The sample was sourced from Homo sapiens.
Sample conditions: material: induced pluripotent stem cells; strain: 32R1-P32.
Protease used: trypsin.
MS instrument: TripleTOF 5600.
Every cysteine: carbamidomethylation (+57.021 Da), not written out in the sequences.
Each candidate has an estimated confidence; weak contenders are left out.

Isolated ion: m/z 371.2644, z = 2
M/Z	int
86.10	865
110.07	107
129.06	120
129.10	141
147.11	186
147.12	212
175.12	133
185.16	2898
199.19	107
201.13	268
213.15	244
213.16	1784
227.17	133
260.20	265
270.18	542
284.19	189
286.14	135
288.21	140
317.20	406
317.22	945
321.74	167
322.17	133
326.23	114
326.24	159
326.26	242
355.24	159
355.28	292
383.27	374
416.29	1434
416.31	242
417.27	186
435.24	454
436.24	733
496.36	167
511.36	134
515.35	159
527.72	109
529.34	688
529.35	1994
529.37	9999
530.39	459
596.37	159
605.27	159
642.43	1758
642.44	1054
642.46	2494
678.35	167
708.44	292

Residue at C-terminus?
That is lysine (K).

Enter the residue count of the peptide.
Peptide length = 7 residues.

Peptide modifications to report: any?
None.

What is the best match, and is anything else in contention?
VLLVGLK
Reliability: 98%

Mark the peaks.
260.20 -> y2, 317.22 -> y3, 416.29 -> y4, 529.37 -> y5, 642.46 -> y6, 321.74 -> y6++, 213.16 -> b2, 326.24 -> b3, 129.10 -> y1-H2O, 185.16 -> a2, 270.18 -> int. LVG, 383.27 -> int. LLVG, 86.10 -> Imm-L/I

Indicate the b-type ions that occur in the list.
b2 and b3.

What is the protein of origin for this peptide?
SUMO-activating enzyme subunit 1 (SAE1, Q9UBE0), residues 39 to 45.

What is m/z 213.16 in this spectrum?
m/z 213.16 is due to b2, that is, the first 2 residues (VL), charge 1+.

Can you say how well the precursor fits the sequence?
Against the calculated m/z of 371.2653, the error is -2.4 ppm.